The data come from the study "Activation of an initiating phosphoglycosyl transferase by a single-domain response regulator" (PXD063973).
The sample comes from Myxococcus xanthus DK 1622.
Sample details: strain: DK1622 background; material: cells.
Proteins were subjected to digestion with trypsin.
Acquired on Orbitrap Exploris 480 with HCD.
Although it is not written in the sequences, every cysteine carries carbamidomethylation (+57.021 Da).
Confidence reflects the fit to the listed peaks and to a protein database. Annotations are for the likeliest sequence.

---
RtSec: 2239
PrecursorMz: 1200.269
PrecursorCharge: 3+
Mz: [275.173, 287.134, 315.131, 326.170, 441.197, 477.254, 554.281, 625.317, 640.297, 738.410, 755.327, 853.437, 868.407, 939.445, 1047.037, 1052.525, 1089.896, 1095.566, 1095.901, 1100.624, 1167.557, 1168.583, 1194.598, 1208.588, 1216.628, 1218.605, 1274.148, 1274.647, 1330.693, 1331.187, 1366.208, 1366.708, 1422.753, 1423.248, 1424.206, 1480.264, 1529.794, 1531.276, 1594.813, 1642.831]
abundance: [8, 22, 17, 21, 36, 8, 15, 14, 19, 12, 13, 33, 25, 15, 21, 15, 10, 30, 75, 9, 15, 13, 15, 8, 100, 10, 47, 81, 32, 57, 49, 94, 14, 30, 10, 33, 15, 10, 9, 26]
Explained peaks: y3 +AGK at 275.173; y5 +AM at 477.254; y12 at 1100.624; y21^2+ at 1047.037; y24^2+ +PLE at 1216.628; y25^2+ +D at 1274.148; y26^2+ +L at 1330.693; y27^2+ +A at 1366.208; y28^2+ +I at 1422.753; y29^2+ +D at 1480.264; y30^2+ +V at 1529.794; y32^2+ +PE at 1642.831; b4 at 315.131; b7 +PEV at 640.297; b8 +D at 755.327; b9 +I at 868.407; b10 +A at 939.445; b11 +L at 1052.525; b12 +D at 1167.557; a4 at 287.134; precursor-17^3+ at 1194.598; int PEV at 326.170; int PEVD at 441.197; int PEVDI at 554.281; y25^2+ M+1 at 1274.647; y26^2+ M+1 at 1331.187; y27^2+ M+1 at 1366.708; y28^2+ M+1 at 1423.248
Putative IDs:
  GEGAPEVDIALDPLEGTNLCAYGRPGSIAVVAMAGK (confidence 0.90)
Formula: C155H252N42O52S2
Calculated mass: 3597.7807 Da
Share of listed intensity explained: 79%
Taxon: Myxococcus xanthus
Observed mass: 3597.785 Da
Residues the ladder does not order: G1-A4, P5-E6, P13-E15, G16-R24, P25-V31, A32-M33, A34-K36